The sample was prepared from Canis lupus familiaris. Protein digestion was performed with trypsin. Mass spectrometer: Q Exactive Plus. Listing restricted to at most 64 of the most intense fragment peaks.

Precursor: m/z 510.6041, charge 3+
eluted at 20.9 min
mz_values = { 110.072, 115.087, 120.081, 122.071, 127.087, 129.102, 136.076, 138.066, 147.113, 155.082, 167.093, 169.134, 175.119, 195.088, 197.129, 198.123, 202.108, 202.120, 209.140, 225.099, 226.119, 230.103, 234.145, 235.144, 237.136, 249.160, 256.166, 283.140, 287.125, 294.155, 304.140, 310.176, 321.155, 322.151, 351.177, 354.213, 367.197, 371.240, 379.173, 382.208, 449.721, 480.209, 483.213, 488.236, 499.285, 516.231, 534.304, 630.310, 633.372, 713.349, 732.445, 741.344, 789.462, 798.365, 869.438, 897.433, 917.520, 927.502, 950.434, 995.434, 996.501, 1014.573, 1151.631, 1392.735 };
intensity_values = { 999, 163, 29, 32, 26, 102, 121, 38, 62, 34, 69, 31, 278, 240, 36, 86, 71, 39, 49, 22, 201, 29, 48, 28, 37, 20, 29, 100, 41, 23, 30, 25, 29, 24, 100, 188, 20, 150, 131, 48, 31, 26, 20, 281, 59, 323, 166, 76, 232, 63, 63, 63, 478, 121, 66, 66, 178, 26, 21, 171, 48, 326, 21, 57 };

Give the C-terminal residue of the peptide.
Arginine, R.

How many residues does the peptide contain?
Residues: 14.

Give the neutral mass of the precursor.
It comes to 1528.790 Da, via (m/z − 1.00728) × 3.

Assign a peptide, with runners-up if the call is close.
HGPSHPQGVVYPVR (high, 99%)

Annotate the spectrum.
175.12 y1, 371.24 y3, 534.30 y4, 633.37 y5, 732.45 y6, 789.46 y7, 917.52 y8, 1014.57 y9, 1151.63 y10, 1392.74 y13, 195.09 b2, 379.17 b4, 516.23 b5, 741.34 b7, 798.37 b8, 897.43 b9, 996.50 b10, 354.21 y3-NH3, 167.09 a2, 351.18 a4, 488.24 a5, 713.35 a7, 869.44 a9, 127.09 int. GP-CO, 155.08 int. GP, 169.13 int. PV-CO, 197.13 int. PV, 198.12 int. PQ-CO, 225.10 int. SH, 226.12 int. PQ, 256.17 int. GVV, 283.14 int. PQG, 304.14 int. PSH-H2O, 322.15 int. PSH, 382.21 int. PQGV, 110.07 immonium H, 136.08 immonium Y

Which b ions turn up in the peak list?
b2, b4, b5, b7, b8, b9 and b10.

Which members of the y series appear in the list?
y1, y3, y4, y5, y6, y7, y8, y9, y10 and y13.

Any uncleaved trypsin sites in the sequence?
No missed sites.